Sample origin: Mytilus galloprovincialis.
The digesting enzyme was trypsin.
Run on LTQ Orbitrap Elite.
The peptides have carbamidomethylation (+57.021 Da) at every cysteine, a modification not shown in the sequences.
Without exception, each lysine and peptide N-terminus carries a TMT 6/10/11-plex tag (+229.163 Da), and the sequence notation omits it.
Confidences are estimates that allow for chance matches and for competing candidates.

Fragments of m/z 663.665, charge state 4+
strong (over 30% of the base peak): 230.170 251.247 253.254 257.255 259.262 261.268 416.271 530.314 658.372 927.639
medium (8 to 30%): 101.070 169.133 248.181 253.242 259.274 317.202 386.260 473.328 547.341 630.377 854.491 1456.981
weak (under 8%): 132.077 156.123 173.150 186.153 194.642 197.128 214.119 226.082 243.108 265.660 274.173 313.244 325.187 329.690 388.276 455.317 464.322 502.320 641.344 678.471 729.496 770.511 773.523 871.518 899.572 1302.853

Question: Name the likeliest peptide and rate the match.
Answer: SVNQPVQNVTAKPKPK
P(correct): 0.90

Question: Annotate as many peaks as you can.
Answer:
- y2, 473.328
- y4, 927.639
- y4++, 464.322
- y6++, 678.471
- y7, 1456.981
- y10++, 899.572
- b1, 317.202
- b2, 416.271
- b3, 530.314
- b4, 658.372
- b6, 854.491
- y2-H2O, 455.317
- b4-NH3, 641.344
- a2, 388.276
- a3, 502.320
- a4, 630.377
- internal-QPV, 325.187
- imm Q, 101.070
- cleaved tag, 230.170

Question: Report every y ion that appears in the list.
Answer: y2, y4, y6, y7 and y10.